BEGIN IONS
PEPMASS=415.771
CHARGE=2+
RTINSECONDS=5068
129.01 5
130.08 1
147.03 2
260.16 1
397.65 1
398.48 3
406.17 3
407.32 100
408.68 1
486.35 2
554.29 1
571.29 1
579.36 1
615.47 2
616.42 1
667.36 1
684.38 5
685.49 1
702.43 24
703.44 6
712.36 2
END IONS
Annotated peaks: 260.16 y_2, 615.47 y_5, 702.43 y_6, 571.29 b_5, 129.01 y_1-H2O, 616.42 y_5 isotope, 703.44 y_6 isotope
Candidate sequences: {"KSELLLK": "confident"}
Chemical formula: C38H71N9O11
Monoisotopic mass: 829.5273 Da
Share of listed intensity explained: 24%
Bond coverage: 3 of 6
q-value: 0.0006

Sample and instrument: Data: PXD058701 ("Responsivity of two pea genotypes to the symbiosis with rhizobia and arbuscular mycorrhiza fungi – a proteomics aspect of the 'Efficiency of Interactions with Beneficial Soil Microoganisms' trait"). Sample from Lathyrus oleraceus. Sample details: strain: k-3358 (low responsive); material: root; treatment: Rhizobium leguminosarum bv. viciae RCAM 1026 + arbuscular mycorrhizal fungi; time: 4 weeks growth; medium: non-sterile soil. Digestion: trypsin. Instrument: LTQ Orbitrap, CID. Fragments were measured at unit resolution, so match them within 0.5 m/z.